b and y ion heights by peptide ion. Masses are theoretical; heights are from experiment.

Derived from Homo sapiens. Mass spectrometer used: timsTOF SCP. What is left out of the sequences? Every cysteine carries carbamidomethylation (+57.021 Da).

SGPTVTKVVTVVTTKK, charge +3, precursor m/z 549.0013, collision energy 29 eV
275.208 395 y2
288.689 368 y5²⁺
338.224 506 y6²⁺
376.255 437 y3
388.747 659 y7²⁺
442.230 305 b5
477.303 361 y4
485.782 451 b10²⁺
543.277 264 b6
551.863 618 y10²⁺
576.372 597 y5
602.387 999 y11²⁺
651.921 270 y12²⁺
671.372 326 b7
675.440 305 y6
702.445 180 y13²⁺
750.972 527 y14²⁺
770.441 409 b8
776.488 402 y7
875.556 472 y8
970.557 250 b10
974.624 389 y9

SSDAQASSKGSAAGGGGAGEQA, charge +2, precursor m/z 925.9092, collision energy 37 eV
290.098 775 b3
361.135 932 b4
404.178 382 y4
475.215 303 y5
489.194 584 b5
532.236 573 y6
560.231 449 b6
646.279 550 y8
703.301 438 y9
774.338 999 y10
845.375 550 y11
862.390 730 b9
989.428 438 y13
1148.518 225 b13

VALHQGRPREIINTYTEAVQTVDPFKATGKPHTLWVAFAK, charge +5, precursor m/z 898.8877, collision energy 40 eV
365.218 586 y3
436.255 700 y4
468.271 287 y8²⁺
535.324 459 y5
549.314 528 b5
721.403 241 y6
793.450 769 b14²⁺
834.487 884 y7
874.981 551 b15²⁺
950.036 999 y17²⁺
990.026 299 b17²⁺
1025.545 678 b18²⁺
1107.607 655 y20²⁺
1296.680 574 b23²⁺